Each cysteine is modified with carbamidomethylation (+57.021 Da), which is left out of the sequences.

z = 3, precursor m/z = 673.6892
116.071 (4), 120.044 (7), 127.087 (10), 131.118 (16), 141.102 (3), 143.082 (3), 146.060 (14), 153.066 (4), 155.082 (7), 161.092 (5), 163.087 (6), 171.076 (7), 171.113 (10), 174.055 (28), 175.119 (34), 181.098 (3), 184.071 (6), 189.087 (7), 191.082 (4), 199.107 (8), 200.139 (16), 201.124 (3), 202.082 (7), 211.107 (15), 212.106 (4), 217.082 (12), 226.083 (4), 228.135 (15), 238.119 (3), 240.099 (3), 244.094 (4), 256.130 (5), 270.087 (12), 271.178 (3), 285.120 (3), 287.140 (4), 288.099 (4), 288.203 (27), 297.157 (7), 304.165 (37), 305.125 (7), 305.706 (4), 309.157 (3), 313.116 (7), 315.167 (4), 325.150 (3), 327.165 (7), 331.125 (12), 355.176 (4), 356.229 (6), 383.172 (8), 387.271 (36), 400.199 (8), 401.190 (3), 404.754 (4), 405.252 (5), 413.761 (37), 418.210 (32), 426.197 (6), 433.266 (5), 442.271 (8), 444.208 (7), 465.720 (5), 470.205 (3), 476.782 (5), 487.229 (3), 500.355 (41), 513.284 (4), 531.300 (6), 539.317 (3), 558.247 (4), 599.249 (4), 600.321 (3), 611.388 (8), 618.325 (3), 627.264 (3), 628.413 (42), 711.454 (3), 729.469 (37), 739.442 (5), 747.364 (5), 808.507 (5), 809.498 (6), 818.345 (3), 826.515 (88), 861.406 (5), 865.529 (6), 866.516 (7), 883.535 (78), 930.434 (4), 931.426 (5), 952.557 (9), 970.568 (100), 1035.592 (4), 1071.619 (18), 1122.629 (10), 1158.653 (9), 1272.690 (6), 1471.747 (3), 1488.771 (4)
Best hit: IW[Trp->Kynurenin]NLSENSTSGPTQLVLR
Certainty: 90%
Molecular formula: C87H143N25O30; Monoisotopic mass: 2018.0433 Da; Precursor mass error: +1.2 ppm; Measured neutral mass: 2018.046 Da
Fragment annotation: 127.087 = internal-GP-CO, 155.082 = internal-GP, 161.092 = internal-ST-CO, 171.076 = internal-ST-H2O, 171.113 = internal-PT-CO, 175.119 = y(1), 181.098 = internal-PT-H2O, 184.071 = internal-NS-H2O, 189.087 = internal-ST, 199.107 = internal-PT, 200.139 = internal-NL-CO, 201.124 = internal-LS, 202.082 = internal-NS, 217.082 = internal-SE, 226.083 = internal-EN-H2O, 228.135 = internal-NL, 238.119 = internal-GPT-H2O, 244.094 = internal-EN, 256.130 = internal-GPT, 271.178 = y(2)-NH3, 288.203 = y(2), 297.157 = internal-NLS-H2O, 304.165 = b(2), 305.125 = internal-W[Trp->Kynurenin]N, 309.157 = internal-PTQ-H2O, 313.116 = internal-SEN-H2O, 315.167 = internal-NLS, 327.165 = internal-PTQ, 331.125 = internal-SEN, 356.229 = y(6)-H2O^2, 387.271 = y(3), 400.199 = b(3)-H2O, 404.754 = y(7)-H2O^2, 405.252 = y(7)-NH3^2, 413.761 = y(7)^2, 418.210 = b(3), 433.266 = y(8)-H2O^2, 442.271 = y(8)^2, 444.208 = internal-NLSE, 476.782 = y(9)-H2O^2, 500.355 = y(4), 513.284 = b(4)-H2O, 539.317 = internal-PTQLV, 611.388 = y(5)-NH3, 618.325 = b(5), 628.413 = y(5), 711.454 = y(6)-H2O, 729.469 = y(6), 747.364 = b(6), 808.507 = y(7)-H2O, 826.515 = y(7), 861.406 = b(7), 865.529 = y(8)-H2O, 866.516 = y(8)-NH3, 883.535 = y(8), 930.434 = b(8)-H2O, 952.557 = y(9)-H2O, 970.568 = y(9), 1071.619 = y(10), 1158.653 = y(11), 1272.690 = y(12), 1471.747 = y(14)-NH3, 1488.771 = y(14)

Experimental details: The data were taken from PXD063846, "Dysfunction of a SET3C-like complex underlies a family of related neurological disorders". Organism: Mus musculus. Sample conditions: strain: Flp-In T-REx 293; material: cells; genotype: TBLR1 knockout; treatment: bait: wild-type TBLR1-mCherry. Proteins were subjected to digestion with trypsin. MS2 fragmentation method: HCD.